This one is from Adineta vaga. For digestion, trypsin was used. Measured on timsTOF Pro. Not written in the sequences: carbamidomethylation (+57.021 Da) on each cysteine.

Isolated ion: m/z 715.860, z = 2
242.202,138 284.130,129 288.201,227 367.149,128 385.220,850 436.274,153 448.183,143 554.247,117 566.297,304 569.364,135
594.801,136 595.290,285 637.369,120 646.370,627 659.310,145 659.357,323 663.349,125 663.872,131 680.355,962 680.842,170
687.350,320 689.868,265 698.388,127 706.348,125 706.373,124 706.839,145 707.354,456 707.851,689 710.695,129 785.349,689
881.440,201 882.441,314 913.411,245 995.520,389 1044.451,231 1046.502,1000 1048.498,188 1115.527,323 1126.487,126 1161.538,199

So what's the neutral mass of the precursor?
The expression (m/z − 1.00728) × 2 evaluates to 1429.705 Da.

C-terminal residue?
Arginine, written R.

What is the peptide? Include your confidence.
RLN[+0.9840]GNNDQMVLR - firm

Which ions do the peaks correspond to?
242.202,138 [?] 284.130,129 [?] 288.201,227 [y2] 367.149,128 [?] 385.220,850 [b3] 436.274,153 [?] 448.183,143 [?] 554.247,117 [?] 566.297,304 [?] 569.364,135 [?]
594.801,136 [?] 595.290,285 [?] 637.369,120 [?] 646.370,627 [y5] 659.310,145 [?] 659.357,323 [?] 663.349,125 [?] 663.872,131 [?] 680.355,962 [?] 680.842,170 [?]
687.350,320 [?] 689.868,265 [?] 698.388,127 [?] 706.348,125 [?] 706.373,124 [?] 706.839,145 [?] 707.354,456 [prec-NH3++] 707.851,689 [prec-NH3++ 13C] 710.695,129 [?] 785.349,689 [b7]
881.440,201 [?] 882.441,314 [?] 913.411,245 [b8] 995.520,389 [?] 1044.451,231 [b9] 1046.502,1000 [y9] 1048.498,188 [?] 1115.527,323 [?] 1126.487,126 [b10-NH3] 1161.538,199 [y10]

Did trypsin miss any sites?
The peptide has 1, after R1.

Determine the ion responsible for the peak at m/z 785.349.
The peak at m/z 785.349 belongs to b7, i.e. the first 7 residues (RLNGNND), charge 1+.

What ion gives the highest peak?
The annotation at m/z 1046.502 is y9, which stands for the last 9 residues (GNNDQMVLR), charge 1+.

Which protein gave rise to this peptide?
von Willebrand factor type A domain containing protein (IZO911_LOCUS12873, A0A814AHI0, Adineta steineri), residues 1085 to 1096; it is shared, with other genes numbering 3.